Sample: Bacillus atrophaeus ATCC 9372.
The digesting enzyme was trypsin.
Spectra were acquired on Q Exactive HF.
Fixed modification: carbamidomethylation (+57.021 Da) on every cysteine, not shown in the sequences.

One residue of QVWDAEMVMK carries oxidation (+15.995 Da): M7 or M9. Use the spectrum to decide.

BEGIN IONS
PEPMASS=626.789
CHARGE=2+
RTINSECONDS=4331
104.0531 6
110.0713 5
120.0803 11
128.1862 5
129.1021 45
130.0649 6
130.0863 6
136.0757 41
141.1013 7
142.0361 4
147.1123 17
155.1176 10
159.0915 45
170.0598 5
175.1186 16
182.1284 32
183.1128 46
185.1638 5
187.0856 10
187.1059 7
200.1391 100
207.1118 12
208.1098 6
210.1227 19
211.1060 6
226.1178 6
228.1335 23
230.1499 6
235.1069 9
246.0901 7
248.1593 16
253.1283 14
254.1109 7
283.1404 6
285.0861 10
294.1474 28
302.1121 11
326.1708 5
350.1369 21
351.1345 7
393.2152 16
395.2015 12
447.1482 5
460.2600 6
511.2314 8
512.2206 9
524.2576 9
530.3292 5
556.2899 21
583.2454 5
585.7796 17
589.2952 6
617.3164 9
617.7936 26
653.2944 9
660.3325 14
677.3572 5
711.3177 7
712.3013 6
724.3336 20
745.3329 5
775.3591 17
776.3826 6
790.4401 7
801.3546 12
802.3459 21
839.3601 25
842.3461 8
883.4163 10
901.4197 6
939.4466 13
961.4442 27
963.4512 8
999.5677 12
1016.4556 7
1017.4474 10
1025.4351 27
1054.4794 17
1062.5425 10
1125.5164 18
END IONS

QVWDAEMVM[+15.9949]K, modified at M9. A fit to y2+ at 294.1474 and y3+ at 393.2152 is obtained with M9 and not with M7.

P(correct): 99%
Annotation:
mz,ion
200.1391,a2+
129.1021,y1-H2O+
159.0915,W immonium
294.1474,y2+
1025.4351,y8+
961.4442,y8-CH4SO+
839.3601,y7+
228.1335,b2+
724.3336,y6+
210.1227,b2-H2O+
147.1123,y1+
775.3591,y7-CH4SO+
393.2152,y3+
660.3325,y6-CH4SO+
524.2576,y4+
653.2944,y5+
842.3461,b7-H2O+
511.2314,b4-H2O+
589.2952,y5-CH4SO+
104.0531,M immonium
460.2600,y4-CH4SO+
211.1060,b2-NH3+
130.0863,y1-NH3+
230.1499,y2-CH4SO+
583.2454,b5-NH3+